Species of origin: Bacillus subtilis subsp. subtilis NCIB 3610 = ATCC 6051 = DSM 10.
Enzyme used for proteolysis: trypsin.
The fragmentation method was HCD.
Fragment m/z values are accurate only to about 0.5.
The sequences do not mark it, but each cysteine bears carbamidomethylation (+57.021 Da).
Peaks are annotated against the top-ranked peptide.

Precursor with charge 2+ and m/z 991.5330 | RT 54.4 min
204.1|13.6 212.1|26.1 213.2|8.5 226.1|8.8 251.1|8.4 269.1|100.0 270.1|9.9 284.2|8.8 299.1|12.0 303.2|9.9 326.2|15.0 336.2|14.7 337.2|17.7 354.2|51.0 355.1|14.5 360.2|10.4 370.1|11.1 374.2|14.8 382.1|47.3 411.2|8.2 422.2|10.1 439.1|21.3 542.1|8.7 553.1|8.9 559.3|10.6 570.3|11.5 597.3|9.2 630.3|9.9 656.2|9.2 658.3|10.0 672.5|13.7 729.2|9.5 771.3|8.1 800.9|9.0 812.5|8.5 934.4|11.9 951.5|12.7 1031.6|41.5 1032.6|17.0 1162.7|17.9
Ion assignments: y2 at 204.1 | b2 at 212.1 | b3-H2O at 251.1 | b3 at 269.1 | y3 at 303.2 | a4 at 354.2 | y4 at 374.2 | b4 at 382.1 | y7 at 672.5 | y8 at 771.3 | y15 2+ at 800.9 | y9 or b9-NH3 at 934.4 | b9 at 951.5 | y10 at 1031.6 | y10 isotope at 1032.6 | y11 at 1162.7
Top candidate: PNGIPNNLMPYVAQVAVGK
Probability: 99%
Modified residues: none
Chemical formula: C89H144N24O25S
Monoisotopic mass: 1981.0455 Da
Mass error: +3.0 ppm
Share of listed intensity explained: 60%
Cleavages seen: 10 of 18
Protein: UDP-glucose 4-epimerase (galE, P55180)
Position in protein: 192-210
Organism: Bacillus subtilis
Cleavage: one end was not made by the enzyme